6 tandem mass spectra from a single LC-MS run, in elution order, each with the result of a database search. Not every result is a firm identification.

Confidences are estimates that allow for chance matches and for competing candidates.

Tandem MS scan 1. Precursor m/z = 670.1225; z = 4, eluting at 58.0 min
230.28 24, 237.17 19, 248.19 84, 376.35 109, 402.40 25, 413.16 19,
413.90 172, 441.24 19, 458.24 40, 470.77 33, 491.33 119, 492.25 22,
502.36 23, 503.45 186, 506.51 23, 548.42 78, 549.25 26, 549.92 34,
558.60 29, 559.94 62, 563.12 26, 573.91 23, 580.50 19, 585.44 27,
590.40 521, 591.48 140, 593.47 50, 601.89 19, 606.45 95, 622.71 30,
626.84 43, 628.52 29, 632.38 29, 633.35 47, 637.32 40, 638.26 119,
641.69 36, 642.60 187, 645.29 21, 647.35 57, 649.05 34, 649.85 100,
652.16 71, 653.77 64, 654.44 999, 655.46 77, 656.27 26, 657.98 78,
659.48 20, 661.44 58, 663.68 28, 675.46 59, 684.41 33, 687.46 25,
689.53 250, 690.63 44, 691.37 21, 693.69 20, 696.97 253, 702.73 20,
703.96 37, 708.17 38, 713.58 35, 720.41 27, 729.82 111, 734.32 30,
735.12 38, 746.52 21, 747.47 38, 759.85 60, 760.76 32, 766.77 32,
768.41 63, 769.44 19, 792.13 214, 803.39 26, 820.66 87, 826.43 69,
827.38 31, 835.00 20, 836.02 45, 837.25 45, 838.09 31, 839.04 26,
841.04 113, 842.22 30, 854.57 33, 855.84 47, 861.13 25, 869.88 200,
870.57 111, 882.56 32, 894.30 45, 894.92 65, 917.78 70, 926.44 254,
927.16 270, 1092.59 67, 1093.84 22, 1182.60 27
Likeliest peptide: (+229.16)-SK(+229.16)ESDIM(+15.99)TTN(+0.98)GVIHVVDK(+229.16)
Confidence in the match: fairly high, 95%
Runners-up: none close
What each peak is: y1 at 376.35 | y2 at 491.33 | y3 at 590.40 | y4 at 689.53 | y5 at 826.43 | y5++ at 413.90 | b5++ at 503.45 | b10++ at 792.13 | b11++ at 820.66 | b12++ at 869.88 | b13++ at 926.44 | b15+++ at 696.97 | b16+++ at 729.82 | y2 iso1 at 492.25 | y3 iso1 at 591.48 | y4 iso1 at 690.63 | y5 iso1 at 827.38

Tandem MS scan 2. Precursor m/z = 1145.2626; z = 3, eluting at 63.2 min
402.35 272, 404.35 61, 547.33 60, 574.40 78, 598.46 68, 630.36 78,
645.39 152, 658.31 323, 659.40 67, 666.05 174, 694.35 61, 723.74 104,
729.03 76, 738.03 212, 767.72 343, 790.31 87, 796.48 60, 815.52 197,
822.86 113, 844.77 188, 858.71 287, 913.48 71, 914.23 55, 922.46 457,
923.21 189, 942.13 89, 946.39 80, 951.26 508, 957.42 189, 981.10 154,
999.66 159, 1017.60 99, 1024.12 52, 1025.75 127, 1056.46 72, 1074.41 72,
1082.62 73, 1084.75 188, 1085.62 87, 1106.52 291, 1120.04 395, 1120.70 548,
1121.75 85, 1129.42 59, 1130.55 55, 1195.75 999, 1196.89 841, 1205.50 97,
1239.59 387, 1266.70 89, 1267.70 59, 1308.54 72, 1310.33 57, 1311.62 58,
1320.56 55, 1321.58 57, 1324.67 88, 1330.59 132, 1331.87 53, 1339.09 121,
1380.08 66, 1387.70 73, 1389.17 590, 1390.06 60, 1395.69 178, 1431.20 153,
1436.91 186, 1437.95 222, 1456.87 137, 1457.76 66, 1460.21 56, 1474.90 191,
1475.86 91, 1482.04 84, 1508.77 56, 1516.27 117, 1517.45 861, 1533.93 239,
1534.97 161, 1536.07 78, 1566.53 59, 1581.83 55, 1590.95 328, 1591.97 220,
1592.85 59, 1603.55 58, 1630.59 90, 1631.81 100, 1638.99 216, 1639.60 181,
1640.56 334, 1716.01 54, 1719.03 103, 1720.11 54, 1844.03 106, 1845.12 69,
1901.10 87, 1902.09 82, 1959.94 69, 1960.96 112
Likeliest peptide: unknown

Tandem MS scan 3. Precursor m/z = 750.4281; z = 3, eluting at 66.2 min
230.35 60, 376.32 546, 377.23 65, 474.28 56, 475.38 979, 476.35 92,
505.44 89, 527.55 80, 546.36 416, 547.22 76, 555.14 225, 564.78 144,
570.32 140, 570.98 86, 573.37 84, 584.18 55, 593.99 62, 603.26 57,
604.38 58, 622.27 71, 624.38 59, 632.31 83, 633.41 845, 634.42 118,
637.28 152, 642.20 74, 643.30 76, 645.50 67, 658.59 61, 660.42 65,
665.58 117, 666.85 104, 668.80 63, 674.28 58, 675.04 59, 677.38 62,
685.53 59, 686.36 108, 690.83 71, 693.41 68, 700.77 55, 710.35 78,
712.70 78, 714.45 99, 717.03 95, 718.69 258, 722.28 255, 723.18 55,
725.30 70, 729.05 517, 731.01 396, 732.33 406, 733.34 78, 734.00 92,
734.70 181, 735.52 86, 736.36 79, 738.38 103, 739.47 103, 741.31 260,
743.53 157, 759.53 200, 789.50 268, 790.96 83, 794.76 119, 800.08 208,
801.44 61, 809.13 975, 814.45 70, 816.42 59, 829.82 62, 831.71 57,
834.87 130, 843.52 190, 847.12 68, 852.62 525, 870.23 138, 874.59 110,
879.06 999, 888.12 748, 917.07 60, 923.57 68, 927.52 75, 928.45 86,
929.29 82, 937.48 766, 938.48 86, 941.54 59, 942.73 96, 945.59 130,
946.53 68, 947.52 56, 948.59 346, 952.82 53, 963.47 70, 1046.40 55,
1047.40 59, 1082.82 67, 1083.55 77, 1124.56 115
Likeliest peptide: TTLTGLRPGTEYGIGVSAVK(+229.16)
Confidence in the match: high, 99%
Runners-up: none close
What each peak is: y1 at 376.32 | y2 at 475.38 | y3 at 546.36 | y4 at 633.41 | y5 at 732.33 | y6 at 789.50 | y16++ at 917.07 | y19+++ at 717.03 | b5 at 474.28 | b7 at 743.53 | b11++ at 564.78 | b14++ at 731.01 | b15++ at 759.53 | b16++ at 809.13 | b17++ at 852.62 | b18++ at 888.12 | b19++ at 937.48 | y5-H2O at 714.45 | b13-H2O++ at 665.58 | b16-H2O++ at 800.08 | b17-H2O++ at 843.52 | b18-H2O++ at 879.06 | y1 iso1 at 377.23 | y2 iso1 at 476.35 | y3 iso1 at 547.22 | y4 iso1 at 634.42 | y5 iso1 at 733.34

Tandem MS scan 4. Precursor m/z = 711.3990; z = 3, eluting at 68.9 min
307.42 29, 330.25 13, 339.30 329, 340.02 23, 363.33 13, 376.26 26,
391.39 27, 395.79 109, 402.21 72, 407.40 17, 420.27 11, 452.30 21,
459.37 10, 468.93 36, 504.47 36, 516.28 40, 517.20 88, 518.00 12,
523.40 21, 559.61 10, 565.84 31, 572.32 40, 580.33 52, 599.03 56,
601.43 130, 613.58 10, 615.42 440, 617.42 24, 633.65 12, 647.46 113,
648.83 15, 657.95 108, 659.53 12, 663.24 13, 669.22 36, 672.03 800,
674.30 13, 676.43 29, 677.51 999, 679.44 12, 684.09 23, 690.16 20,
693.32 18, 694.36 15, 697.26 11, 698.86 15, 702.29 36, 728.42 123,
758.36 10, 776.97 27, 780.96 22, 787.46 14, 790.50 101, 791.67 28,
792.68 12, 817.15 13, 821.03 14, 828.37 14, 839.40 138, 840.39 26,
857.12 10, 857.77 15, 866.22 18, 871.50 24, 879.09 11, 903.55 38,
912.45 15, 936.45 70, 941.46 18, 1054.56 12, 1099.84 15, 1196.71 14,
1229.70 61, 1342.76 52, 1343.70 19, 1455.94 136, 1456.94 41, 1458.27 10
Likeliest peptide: (+229.16)-GDP(+15.99)GPP(+15.99)GPPPVILPGM(+15.99)K(+229.16)
Confidence in the match: medium, 70%
Runners-up: another sequence or form - very low, 30%
What each peak is: y1 at 376.26 | y2 at 523.40 | y3 at 580.33 | y4 at 677.51 | y4++ at 339.30 | y5 at 790.50 | y5++ at 395.79 | y6 at 903.55 | y6++ at 452.30 | y9 at 1196.71 | y9++ at 599.03 | y10++ at 647.46 | y13++ at 780.96 | b2 at 402.21 | b4 at 572.32 | b7 at 839.40 | b8 at 936.45 | b8++ at 468.93 | b9++ at 517.20 | b10++ at 565.84 | b11 at 1229.70 | b11++ at 615.42 | b12 at 1342.76 | b12++ at 672.03 | b13 at 1455.94 | b13++ at 728.42 | b14++ at 776.97 | y5 iso1 at 791.67 | b7 iso1 at 840.39 | b12 iso1 at 1343.70 | b13 iso1 at 1456.94

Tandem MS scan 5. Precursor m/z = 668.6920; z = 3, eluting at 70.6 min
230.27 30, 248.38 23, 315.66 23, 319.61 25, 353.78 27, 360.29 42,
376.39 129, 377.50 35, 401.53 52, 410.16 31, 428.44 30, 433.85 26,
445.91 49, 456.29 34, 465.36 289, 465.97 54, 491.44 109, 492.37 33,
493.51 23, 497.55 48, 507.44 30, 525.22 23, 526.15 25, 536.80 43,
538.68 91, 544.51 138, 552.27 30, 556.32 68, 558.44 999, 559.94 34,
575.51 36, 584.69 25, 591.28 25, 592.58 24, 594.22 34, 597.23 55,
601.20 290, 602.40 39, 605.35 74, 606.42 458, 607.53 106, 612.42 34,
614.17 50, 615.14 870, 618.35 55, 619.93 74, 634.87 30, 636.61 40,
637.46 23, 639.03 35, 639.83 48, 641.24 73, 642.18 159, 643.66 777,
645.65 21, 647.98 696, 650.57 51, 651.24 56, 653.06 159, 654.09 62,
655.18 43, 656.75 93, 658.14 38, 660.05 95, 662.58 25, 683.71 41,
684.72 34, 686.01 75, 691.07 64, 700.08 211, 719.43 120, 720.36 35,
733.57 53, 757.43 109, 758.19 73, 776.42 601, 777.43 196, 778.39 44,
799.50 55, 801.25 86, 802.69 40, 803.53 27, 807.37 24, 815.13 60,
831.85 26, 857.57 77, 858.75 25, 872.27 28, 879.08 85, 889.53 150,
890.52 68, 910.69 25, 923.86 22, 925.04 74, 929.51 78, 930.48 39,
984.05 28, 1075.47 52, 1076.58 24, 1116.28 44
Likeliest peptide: (+229.16)-VGHDYQWIGLN(+0.98)DK(+229.16)
Confidence in the match: fairly high, 95%
Runners-up: none close
What each peak is: y1 at 376.39 | y2 at 491.44 | y3 at 606.42 | y4 at 719.43 | y5 at 776.42 | y6 at 889.53 | y7++ at 538.68 | b6 at 929.51 | b6++ at 465.36 | b7++ at 558.44 | b8++ at 615.14 | b9++ at 643.66 | b10++ at 700.08 | b11++ at 757.43 | b5 or y11-H2O++ at 801.25 | y1 iso1 at 377.50 | y2 iso1 at 492.37 | y3 iso1 at 607.53 | y4 iso1 at 720.36 | y5 iso1 at 777.43 | y6 iso1 at 890.52 | b6 iso1 at 930.48

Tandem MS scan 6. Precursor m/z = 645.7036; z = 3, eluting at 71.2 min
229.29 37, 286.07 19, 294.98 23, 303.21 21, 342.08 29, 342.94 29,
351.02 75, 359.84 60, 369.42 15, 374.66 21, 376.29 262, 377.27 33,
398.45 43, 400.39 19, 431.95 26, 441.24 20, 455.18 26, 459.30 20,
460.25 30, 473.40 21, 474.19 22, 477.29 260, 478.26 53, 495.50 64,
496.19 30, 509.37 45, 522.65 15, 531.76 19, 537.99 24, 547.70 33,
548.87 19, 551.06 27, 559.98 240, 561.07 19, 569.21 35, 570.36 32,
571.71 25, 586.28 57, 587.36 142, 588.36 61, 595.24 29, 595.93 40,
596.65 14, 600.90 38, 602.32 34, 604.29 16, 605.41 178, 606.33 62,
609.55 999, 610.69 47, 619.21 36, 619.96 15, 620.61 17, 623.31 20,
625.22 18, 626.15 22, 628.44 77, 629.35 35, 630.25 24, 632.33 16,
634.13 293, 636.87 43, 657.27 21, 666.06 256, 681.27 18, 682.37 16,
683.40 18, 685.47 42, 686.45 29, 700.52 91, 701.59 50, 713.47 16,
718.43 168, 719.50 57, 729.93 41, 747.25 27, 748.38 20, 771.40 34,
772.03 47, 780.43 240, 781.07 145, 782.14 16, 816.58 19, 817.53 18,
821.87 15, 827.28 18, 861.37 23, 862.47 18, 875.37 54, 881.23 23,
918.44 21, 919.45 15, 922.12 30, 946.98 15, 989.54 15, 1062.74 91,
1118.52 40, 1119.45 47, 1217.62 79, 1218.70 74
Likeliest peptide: (+229.16)-FLEQQN(+0.98)QVLQTK(+229.16)
Confidence in the match: medium, 80%
Runners-up: (+229.16)-FLEQQNQ(+0.98)VLQTK(+229.16) - very low, 15%
The doubt is over which residue is modified.
What each peak is for the leading candidate: y1 at 376.29 | y2 at 477.29 | y3 at 605.41 | y4 at 718.43 | y6++ at 473.40 | b5 at 875.37 | b7 at 1118.52 | b7++ at 559.98 | b8 at 1217.62 | b8++ at 609.55 | b9++ at 666.06 | b10++ at 729.93 | y2-NH3 at 460.25 | y3-H2O at 587.36 | y4-H2O at 700.52 | b11++ or y11++ at 780.43 | y2 iso1 at 478.26 | y3 iso1 at 606.33 | y4-H2O iso1 at 701.59 | y4 iso1 at 719.50 | b8 iso1 at 1218.70

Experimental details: The sample was prepared from Homo sapiens. The peptides result from digestion with trypsin. Precursors were fragmented using CID; instrument: Orbitrap Fusion Lumos. The fragment scans are low resolution (about ±0.5 m/z).